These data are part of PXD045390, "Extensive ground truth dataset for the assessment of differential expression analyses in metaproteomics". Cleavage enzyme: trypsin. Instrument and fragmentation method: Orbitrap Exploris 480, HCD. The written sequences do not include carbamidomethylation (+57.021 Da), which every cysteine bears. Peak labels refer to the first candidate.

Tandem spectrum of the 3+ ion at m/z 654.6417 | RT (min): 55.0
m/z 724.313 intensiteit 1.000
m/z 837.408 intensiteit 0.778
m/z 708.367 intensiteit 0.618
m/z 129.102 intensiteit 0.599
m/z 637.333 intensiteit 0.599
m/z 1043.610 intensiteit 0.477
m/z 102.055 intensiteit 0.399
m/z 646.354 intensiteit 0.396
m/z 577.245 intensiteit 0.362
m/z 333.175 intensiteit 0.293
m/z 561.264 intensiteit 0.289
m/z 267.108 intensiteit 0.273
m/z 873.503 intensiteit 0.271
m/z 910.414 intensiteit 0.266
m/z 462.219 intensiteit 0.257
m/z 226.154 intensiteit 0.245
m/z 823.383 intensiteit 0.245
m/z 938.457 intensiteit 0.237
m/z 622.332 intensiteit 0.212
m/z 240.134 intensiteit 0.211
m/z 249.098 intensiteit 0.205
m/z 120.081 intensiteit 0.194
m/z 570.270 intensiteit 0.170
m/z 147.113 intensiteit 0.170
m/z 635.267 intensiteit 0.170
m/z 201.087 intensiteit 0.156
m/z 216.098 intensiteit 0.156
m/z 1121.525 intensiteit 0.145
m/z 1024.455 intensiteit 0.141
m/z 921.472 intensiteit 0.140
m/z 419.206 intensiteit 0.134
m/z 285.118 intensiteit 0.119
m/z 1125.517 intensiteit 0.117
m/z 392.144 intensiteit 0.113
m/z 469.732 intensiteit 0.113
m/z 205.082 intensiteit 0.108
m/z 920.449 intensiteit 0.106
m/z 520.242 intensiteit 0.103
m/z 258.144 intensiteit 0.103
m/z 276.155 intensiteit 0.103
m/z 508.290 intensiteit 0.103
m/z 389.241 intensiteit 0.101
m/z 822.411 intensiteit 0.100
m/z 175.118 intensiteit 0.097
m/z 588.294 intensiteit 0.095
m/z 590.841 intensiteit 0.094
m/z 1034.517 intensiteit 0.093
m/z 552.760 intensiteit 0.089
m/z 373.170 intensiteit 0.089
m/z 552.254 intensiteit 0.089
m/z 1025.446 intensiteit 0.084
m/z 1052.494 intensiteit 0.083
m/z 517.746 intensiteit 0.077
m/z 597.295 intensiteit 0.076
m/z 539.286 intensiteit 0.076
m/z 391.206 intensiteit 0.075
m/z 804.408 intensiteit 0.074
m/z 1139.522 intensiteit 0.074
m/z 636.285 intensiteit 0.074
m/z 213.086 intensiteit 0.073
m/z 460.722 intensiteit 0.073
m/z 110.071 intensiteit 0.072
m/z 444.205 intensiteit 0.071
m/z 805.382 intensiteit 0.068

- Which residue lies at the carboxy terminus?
  Alanine, written A.

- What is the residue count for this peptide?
  The peptide is 19 residues long.

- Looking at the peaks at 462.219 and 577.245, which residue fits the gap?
  The difference is 115.026, which corresponds to aspartate (D), residue mass 115.027.

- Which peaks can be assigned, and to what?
  205.08 -> y2, 333.18 -> y3, 462.22 -> y4, 577.25 -> y5, 724.31 -> y6, 823.38 -> y7, 910.41 -> y8, 1024.46 -> y9, 508.29 -> b6, 637.33 -> b7, 708.37 -> b8, 837.41 -> b9, 419.21 -> b9(2+), 938.46 -> b10, 469.73 -> b10(2+), 1052.49 -> b11, 1139.52 -> b12, 570.27 -> b12(2+), 444.21 -> y4-18, 920.45 -> b10-18, 460.72 -> b10-18(2+), 517.75 -> b11-18(2+), 1121.53 -> b12-18, 561.26 -> b12-18(2+), 201.09 -> int. AE, 216.10 -> int. TN, 226.15 -> int. PK, 240.13 -> int. EK-18, 258.14 -> int. EK, 373.17 -> int. DEK, 392.14 -> int. FDE, 520.24 -> int. FDEK, 102.06 -> imm(E), 120.08 -> imm(F)

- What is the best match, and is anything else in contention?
  GGPKPAEAETNSVFDEKDA 99%
Probably co-isolated: EHGITNVAVIEK (2+, m/z 655.36): 147.11 -> y1, 267.11 -> b2, 276.16 -> y2, 389.24 -> y3, 822.41 -> b8, 873.50 -> y8, 921.47 -> b9, 1043.61 -> y10